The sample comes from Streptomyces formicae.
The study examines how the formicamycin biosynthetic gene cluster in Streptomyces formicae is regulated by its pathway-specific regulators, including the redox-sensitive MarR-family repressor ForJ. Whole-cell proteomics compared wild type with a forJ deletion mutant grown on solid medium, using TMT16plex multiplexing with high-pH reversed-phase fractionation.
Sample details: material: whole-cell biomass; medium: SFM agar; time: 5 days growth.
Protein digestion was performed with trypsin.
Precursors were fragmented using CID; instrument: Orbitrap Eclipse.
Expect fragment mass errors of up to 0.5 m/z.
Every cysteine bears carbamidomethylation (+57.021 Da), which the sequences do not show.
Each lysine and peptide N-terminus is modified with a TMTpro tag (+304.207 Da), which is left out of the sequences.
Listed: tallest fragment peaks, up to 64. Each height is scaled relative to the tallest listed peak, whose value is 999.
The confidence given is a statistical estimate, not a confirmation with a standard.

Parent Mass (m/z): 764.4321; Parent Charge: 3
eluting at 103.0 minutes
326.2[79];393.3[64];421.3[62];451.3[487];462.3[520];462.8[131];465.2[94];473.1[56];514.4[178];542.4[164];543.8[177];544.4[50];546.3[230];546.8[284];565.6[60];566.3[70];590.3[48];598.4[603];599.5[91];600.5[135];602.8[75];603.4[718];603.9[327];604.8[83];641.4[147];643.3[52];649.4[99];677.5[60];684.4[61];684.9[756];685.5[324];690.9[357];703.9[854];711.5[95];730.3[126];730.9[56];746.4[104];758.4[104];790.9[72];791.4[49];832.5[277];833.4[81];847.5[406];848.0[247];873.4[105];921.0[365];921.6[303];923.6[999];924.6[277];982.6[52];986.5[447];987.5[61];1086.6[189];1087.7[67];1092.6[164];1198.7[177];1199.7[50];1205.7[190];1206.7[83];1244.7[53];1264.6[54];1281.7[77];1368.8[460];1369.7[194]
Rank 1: DAVELPYLYPDLFK (near certain)
Mods: only the fixed ones; Elemental formula: C98[13C]14H169N17[15N]4O29; Calculated monoisotopic mass: 2290.2746 Da; Precursor mass error: -0.1 ppm; Explained intensity: 58%; Backbone bonds with an ion: 8 of 13; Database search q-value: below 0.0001; Protein match: AAA ATPase forming ring-shaped complexes (arc, A0A291Q4L0); Position in protein: 246-259; Order not fixed by the main ion series: D1-V3, E4-L5, P6-Y7, P10-D11
Fragment matches: y1 (451.3), y5++ (462.3), y6++ (543.8), b7++ (546.8), b3 (590.3), y2 (598.4), y2 isotope (599.5), y7++ (600.5), b8++ (603.4), b9++ (684.9), y3 (711.5), y9++ (730.3), b11++ (790.9), b5 (832.5), b5 isotope (833.4), b12++ (847.5), b13++ (921.0), y5 (923.6), y5 isotope (924.6), y6 (1086.6), y6 isotope (1087.7), b7 (1092.6), b8 (1205.7), b8 isotope (1206.7), b9 (1368.8), b9 isotope (1369.7)